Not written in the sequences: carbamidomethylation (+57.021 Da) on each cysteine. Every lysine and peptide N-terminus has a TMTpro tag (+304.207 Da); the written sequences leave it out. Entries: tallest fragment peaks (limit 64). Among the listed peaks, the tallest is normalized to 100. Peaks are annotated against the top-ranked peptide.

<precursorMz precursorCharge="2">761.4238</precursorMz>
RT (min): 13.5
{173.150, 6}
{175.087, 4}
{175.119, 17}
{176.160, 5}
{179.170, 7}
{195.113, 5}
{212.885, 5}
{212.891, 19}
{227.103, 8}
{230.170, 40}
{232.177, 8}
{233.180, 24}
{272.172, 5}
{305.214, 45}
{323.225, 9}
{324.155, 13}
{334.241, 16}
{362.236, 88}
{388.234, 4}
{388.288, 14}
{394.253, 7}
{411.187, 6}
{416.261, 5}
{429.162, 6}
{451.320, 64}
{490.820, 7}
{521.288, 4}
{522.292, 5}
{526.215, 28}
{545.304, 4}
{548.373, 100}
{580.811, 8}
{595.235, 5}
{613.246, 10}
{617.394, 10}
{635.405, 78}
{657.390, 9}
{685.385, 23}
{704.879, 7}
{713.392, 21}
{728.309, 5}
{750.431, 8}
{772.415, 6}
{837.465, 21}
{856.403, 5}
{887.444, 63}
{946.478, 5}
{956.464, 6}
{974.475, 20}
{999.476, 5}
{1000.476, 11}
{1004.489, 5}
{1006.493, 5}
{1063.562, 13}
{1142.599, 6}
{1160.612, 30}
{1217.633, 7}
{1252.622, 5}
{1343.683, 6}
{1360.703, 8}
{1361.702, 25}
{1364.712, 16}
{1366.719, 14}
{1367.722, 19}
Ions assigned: [(451.320, "y1"), (548.373, "y2"), (635.405, "y3"), (750.431, "y4"), (837.465, "y5"), (1063.562, "y7"), (1160.612, "y8"), (580.811, "y8++"), (362.236, "b1"), (685.385, "b4"), (772.415, "b5"), (887.444, "b6"), (974.475, "b7"), (617.394, "y3-H2O"), (1142.599, "y8-H2O"), (956.464, "b7-H2O"), (334.241, "a1"), (657.390, "a4"), (946.478, "a7"), (195.113, "int(PP)"), (227.103, "int(PE)"), (324.155, "int(PPE)"), (411.187, "int(PPES)"), (429.162, "int(PESD)"), (526.215, "int(PPESD)"), (613.246, "int(PPESDS)"), (305.214, "intact tag")]
First choice: GPPESDSPK (confidence 99%)
Molecular formula: C54[13C]14H110N12[15N]4O22; Matched intensity: 65%; Species: Rattus norvegicus

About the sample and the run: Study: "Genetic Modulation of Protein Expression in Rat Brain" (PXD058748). The sample was obtained from Rattus norvegicus. Brain proteomes of two parental rat strains and 29 HXB/BXH recombinant inbred strains were profiled by TMT-based proteomics to map genetic regulation of protein expression. Runs are fractions of pooled TMT-labelled samples, so individual strains are mixed within each run. The proteins underwent trypsin digestion. Fragment spectra were generated by HCD and measured on Orbitrap Fusion.